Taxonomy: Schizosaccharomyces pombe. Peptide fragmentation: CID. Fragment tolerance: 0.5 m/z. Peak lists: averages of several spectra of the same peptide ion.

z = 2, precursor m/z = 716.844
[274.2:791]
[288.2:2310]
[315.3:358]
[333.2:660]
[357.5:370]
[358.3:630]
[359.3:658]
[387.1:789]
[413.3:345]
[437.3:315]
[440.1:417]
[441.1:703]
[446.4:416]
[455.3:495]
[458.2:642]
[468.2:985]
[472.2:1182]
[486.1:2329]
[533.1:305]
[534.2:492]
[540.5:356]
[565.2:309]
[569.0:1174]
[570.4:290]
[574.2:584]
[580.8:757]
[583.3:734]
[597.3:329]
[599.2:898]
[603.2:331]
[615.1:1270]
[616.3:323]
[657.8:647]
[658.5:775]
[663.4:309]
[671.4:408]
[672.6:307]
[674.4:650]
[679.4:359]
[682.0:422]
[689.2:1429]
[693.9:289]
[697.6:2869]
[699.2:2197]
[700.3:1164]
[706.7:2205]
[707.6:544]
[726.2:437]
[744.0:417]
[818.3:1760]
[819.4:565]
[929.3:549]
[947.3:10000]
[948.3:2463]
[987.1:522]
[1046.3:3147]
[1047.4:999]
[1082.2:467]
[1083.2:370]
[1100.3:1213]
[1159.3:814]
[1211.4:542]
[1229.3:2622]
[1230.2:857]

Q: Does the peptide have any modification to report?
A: No, nothing to report.

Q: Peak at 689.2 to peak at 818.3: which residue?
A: The step is 129.1; glutamate (E) has residue mass 129.0 and matches it.

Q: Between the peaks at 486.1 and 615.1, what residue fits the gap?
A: A gap of 129.0 fits glutamate (E), residue mass 129.0.

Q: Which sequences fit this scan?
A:
1. TGDLVEEDQLEGK	99%

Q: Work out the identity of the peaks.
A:
| m/z | ion |
|---|---|
| 333.2 | y3 |
| 387.1 | b4 |
| 458.2 | a5 |
| 468.2 | b5-H2O |
| 486.1 | b5 |
| 574.2 | y5 |
| 615.1 | b6 |
| 689.2 | y6 |
| 726.2 | b7-H2O |
| 818.3 | y7 |
| 819.4 | y7 iso1 |
| 929.3 | y8-H2O |
| 947.3 | y8 |
| 948.3 | y8 iso1 |
| 1046.3 | y9 |
| 1047.4 | y9 iso1 |
| 1100.3 | b10 |
| 1159.3 | y10 |
| 1211.4 | b11-H2O |
| 1229.3 | b11 |
| 1230.2 | b11 iso1 |

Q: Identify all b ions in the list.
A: b4, b5, b6, b10 and b11.